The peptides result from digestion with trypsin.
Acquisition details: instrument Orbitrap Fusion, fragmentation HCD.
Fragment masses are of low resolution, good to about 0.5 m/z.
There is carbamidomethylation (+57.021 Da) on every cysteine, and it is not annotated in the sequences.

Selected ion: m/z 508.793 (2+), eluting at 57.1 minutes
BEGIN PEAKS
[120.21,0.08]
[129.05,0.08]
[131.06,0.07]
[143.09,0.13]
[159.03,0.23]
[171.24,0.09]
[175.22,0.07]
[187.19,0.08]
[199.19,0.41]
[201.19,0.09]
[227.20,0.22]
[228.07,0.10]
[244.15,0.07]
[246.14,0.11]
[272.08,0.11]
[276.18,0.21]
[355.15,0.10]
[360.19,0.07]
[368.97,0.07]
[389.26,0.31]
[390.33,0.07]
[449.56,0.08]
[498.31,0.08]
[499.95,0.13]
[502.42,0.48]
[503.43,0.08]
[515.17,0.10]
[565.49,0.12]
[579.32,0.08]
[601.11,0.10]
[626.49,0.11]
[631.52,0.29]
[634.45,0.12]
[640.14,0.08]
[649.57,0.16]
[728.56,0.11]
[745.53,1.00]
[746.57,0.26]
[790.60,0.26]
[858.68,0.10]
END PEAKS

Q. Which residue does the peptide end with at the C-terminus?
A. Threonine (T).

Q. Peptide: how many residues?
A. 9 residues.

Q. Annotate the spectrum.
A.
ion	m/z
y1	120.21
y2	276.18
y3	389.26
y4	502.42
y5	631.52
y6	745.53
y7	858.68
b2	159.03
b3	272.08
b5	515.17
b5-NH3	498.31
a2	131.06
a3	244.15
b8 2+ or y8-H2O 2+	449.56
p-H2O 2+	499.95
y3 isotope	390.33
y4 isotope	503.43
y6 isotope	746.57

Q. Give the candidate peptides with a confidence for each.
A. TGINELLRT
Certainty: 0.99
Alternative assignments: none found

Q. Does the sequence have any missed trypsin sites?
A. 1; cleavage was missed after R8.

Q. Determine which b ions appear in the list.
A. b2, b3 and b5.